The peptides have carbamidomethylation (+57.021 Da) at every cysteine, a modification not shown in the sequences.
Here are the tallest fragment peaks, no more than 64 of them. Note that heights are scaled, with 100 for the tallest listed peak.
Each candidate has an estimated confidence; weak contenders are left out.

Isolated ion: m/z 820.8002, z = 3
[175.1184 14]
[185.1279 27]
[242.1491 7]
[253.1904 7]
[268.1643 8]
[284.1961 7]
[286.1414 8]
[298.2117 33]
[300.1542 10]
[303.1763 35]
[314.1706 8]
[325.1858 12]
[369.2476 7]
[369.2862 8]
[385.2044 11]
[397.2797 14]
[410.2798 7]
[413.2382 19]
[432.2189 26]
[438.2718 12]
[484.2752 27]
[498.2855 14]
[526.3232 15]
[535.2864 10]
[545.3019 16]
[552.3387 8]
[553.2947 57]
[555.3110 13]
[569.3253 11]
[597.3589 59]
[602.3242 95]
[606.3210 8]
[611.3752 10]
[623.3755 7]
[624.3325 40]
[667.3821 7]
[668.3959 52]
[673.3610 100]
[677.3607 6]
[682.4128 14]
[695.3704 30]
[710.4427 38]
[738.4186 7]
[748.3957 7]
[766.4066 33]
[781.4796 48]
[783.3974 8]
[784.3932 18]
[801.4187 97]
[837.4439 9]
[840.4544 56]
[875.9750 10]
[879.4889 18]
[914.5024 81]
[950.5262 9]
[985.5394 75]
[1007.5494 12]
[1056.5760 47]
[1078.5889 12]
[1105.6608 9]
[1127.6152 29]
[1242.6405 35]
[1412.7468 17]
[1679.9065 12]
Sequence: IALVEALAPGLGLDAAALQAGLEQR
Assignment confidence: tentative, 50%
Could also be: LALVEALAPGLGLDAAALQAGLEQR (tentative, 50%)
Explained peaks for the leading candidate: 673.3610 (y6), 801.4187 (y7), 602.3242 (y5), 914.5024 (y8), 985.5394 (y9), 597.3589 (b6), 553.2947 (int. PGLGLD), 840.4544 (y17^2+), 781.4796 (b8), 1056.5760 (y10), 710.4427 (b7), 1242.6405 (y12), 303.1763 (y2), 298.2117 (b3), 1127.6152 (y11), 185.1279 (b2), 432.2189 (y3), 413.2382 (int. ALVE), 784.3932 (y7-NH3), 1412.7468 (y14), 545.3019 (y4), 526.3232 (b5), 397.2797 (b4), 175.1184 (y1), 555.3110 (y11-H2O^2+), 325.1858 (int. PGLG), 1679.9065 (y17), 438.2718 (int. PGLGL), 385.2044 (int. EALA), 875.9750 (y18^2+), 300.1542 (int. VEA), 1105.6608 (b12), 286.1414 (int. GLD), 314.1706 (int. EAL), 268.1643 (int. PGL), 369.2862 (a4), 242.1491 (int. LQ), 284.1961 (int. ALV)

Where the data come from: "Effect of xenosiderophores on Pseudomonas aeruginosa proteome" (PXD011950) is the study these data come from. Sample from Pseudomonas aeruginosa PAO1. Sample details: strain: PAO1; material: cell lysate; medium: iron-starvation medium. The peptides come from proteins digested with trypsin. Instrument: Q Exactive.